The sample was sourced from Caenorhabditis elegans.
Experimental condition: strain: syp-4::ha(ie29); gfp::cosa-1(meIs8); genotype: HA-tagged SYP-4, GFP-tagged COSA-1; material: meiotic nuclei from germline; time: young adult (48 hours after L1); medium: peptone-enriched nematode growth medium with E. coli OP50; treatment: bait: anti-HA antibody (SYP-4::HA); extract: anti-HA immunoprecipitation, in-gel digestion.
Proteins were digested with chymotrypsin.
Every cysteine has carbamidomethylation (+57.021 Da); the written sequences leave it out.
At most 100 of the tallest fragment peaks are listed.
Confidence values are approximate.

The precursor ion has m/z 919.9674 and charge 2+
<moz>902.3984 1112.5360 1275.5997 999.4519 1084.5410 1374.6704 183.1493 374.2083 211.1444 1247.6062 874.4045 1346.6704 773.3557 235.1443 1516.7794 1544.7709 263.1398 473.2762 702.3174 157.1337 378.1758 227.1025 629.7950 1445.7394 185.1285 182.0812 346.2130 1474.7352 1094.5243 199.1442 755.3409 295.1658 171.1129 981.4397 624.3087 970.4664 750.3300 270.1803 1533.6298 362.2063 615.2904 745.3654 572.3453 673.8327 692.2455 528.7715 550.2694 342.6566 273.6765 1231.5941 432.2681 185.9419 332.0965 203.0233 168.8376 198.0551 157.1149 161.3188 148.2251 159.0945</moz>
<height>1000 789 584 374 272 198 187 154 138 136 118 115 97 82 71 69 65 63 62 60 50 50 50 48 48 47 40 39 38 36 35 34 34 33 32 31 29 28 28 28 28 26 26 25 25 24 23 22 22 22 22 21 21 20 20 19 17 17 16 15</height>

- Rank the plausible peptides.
  RSAGENSAEPIYVVAIY
Probability correct: 99%
Lower-ranked matches: none in contention

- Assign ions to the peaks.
  157.1337: internal AI-CO; 171.1129: internal VA; 182.0812: y1; 183.1493: internal PI-CO; 185.1285: internal AI; 199.1442: internal VV; 211.1444: internal PI; 227.1025: internal EP; 235.1443: internal YV-CO; 263.1398: internal YV; 270.1803: internal VVA; 295.1658: y2; 362.2063: internal YVV; 374.2083: internal PIY; 378.1758: b8-H2O^2; 473.2762: internal PIYV; 572.3453: internal PIYVV; 615.2904: b6; 629.7950: b12-NH3^2; 702.3174: b7; 745.3654: a8; 755.3409: b8-H2O; 773.3557: b8; 874.4045: a9; 902.3984: b9; 981.4397: b10-H2O; 999.4519: b10; 1084.5410: a11; 1094.5243: b11-H2O; 1112.5360: b11; 1247.6062: a12; 1275.5997: b12; 1346.6704: a13; 1374.6704: b13; 1516.7794: a15; 1544.7709: b15

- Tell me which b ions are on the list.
  b6, b7, b8, b9, b10, b11, b12, b13 and b15.

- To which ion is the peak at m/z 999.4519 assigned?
  Assignment for m/z 999.4519: b10, i.e. the first 10 residues (RSAGENSAEP), charge 1+.

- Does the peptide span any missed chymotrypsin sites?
  It contains 1, located after Y12.